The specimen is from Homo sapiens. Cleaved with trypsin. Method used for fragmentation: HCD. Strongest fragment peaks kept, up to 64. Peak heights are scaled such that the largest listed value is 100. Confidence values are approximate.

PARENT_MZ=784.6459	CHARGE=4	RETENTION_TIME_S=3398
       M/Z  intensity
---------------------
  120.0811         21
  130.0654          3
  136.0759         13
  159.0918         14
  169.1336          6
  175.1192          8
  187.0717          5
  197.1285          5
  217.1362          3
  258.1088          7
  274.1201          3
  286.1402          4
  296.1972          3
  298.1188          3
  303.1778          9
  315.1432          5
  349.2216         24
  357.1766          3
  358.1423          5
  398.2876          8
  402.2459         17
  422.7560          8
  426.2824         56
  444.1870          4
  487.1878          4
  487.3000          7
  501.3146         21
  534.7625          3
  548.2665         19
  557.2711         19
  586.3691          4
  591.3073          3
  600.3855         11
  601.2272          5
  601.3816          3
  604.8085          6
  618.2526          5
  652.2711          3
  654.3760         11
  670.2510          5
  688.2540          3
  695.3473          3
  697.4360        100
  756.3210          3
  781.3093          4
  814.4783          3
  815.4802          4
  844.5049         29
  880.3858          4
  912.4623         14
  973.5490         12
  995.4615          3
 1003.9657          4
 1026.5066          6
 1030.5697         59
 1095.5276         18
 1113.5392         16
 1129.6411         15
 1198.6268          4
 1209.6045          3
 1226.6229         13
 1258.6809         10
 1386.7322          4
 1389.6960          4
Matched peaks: y1+ +R = 175.1192 | y2+ +Q = 303.1778 | y3+ +V = 402.2459 | y4+ +V = 501.3146 | y5+ +V = 600.3855 | y6+ +P = 697.4360 | y6++ = 349.2216 | y7+ +F = 844.5049 | y7++ = 422.7560 | y8+ +E = 973.5490 | y9+ +G = 1030.5697 | y10+ +V = 1129.6411 | y11+ +E = 1258.6809 | y12+ +Q = 1386.7322 | b4+ = 426.2824 | b6+ +PM = 654.3760 | b8+ +EE = 912.4623 | b9+ +N = 1026.5066 | b10+ +S = 1113.5392 | b10++ = 557.2711 | b11+ +I = 1226.6229 | b12+ +Y = 1389.6960 | b12++ = 695.3473 | b17++ = 1003.9657 | b10-H2O+ = 1095.5276 | b10-H2O++ = 548.2665 | b11-NH3+ = 1209.6045 | b11-H2O++ = 604.8085 | b17-NH3++ = 995.4615 | a4+ = 398.2876 | a11+ = 1198.6268 | internal-VP-CO = 169.1336 | internal-GE = 187.0717 | internal-VP = 197.1285 | internal-QE = 258.1088 | internal-SW = 274.1201 | internal-EVG = 286.1402 | internal-PVV = 296.1972 | internal-WQ = 315.1432 | internal-QEV = 357.1766 | internal-PME = 358.1423 | internal-WQE = 444.1870 | internal-PMEE = 487.1878 | internal-PMEEN = 601.2272 | imm F = 120.0811 | imm Y = 136.0759 | imm W = 159.0918
Peptide call: RGLVPMEENSIYSSWQEVGEFPVVVQR (0.99)
Calculated mass: 3134.5495 Da; Intensity explained: 91%; Taxon: Homo sapiens